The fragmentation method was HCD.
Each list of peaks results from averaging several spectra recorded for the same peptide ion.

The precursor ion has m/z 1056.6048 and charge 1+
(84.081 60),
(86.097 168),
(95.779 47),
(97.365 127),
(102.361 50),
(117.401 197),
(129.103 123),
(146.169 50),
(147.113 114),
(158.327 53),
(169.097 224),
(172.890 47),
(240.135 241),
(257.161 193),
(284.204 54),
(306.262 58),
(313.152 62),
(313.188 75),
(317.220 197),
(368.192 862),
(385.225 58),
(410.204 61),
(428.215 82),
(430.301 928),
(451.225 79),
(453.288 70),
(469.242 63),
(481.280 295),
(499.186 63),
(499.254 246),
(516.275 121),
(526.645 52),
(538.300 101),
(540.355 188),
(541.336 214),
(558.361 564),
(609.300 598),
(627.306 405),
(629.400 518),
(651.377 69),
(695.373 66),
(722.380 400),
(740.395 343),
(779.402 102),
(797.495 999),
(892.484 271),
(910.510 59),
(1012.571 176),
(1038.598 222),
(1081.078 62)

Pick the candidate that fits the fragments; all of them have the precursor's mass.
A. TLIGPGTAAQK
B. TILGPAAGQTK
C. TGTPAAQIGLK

(C)

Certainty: 99%
Ion assignments: y8 = 797.495, y4 = 430.301, internal-PAAQ = 368.192, b7-H2O = 609.300, y5 = 558.361, y6 = 629.400, b7 = 627.306, b8-H2O = 722.380, b8 = 740.395, internal-PAAQI = 481.280, b10-H2O = 892.484, b6 = 499.254, internal-PAA = 240.135, internal-PA = 169.097, p-H2O = 1038.598, y5-NH3 = 541.336, y3 = 317.220, Imm-L/I = 86.097, y1-H2O = 129.103, y1 = 147.113, b9-H2O = 779.402, internal-PAAQIG = 538.300, b5 = 428.215, internal-AQI = 313.188, b5-H2O = 410.204, Imm-K-NH3 = 84.081, b10 = 910.510